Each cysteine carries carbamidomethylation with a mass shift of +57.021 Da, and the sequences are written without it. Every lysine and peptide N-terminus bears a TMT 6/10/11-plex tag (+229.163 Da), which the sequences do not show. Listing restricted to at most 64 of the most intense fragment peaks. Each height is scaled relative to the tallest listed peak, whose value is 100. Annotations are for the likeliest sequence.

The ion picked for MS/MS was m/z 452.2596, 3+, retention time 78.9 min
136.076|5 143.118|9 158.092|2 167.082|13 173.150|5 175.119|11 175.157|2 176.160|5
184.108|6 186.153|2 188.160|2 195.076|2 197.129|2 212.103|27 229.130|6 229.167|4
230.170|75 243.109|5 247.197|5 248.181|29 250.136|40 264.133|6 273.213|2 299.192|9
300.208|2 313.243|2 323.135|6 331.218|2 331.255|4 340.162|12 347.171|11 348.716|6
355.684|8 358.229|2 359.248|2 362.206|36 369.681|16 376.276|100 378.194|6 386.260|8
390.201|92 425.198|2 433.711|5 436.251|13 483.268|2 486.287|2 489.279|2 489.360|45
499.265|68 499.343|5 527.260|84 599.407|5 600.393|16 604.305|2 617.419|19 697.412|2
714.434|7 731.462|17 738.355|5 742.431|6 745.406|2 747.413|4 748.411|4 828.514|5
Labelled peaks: internal-PN-CO = 184.108, internal-PN = 212.103, cleaved tag = 230.170, internal-NQ = 243.109, b2^2 = 264.133, internal-PNQ = 340.162, y1-NH3 = 359.248, a1 = 362.206, b4^2 = 369.681, y1 = 376.276, b1 = 390.201, b5-NH3^2 = 425.198, b5^2 = 433.711, y2 = 489.360, a2 = 499.265, b2 = 527.260, y3-H2O = 599.407, y3-NH3 = 600.393, y3 = 617.419, y4-NH3 = 714.434, y4 = 731.462, b4 = 738.355, y5 = 828.514
Top candidate: CHPNQIK, very strong, 99%
Mods: only the fixed ones
Molecular formula: C53[13C]8H101N15[15N]2O15S
Calculated mass: 1353.7593 Da
Matched intensity: 72%
Source protein: Sterile alpha motif domain-containing protein 9-like (SAMD9L, Q8IVG5)
Taxon: Homo sapiens
Stretches of unproven order: none

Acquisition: Sample: Homo sapiens. Sample conditions: material: lung tissue; clinical group: never-smoker lung adenocarcinoma without EGFR or ALK alteration; extract: tryptic peptides, high-pH reversed-phase fraction, global proteome; fraction: 22. Digested with trypsin. Which instrument and fragmentation? Q Exactive and HCD.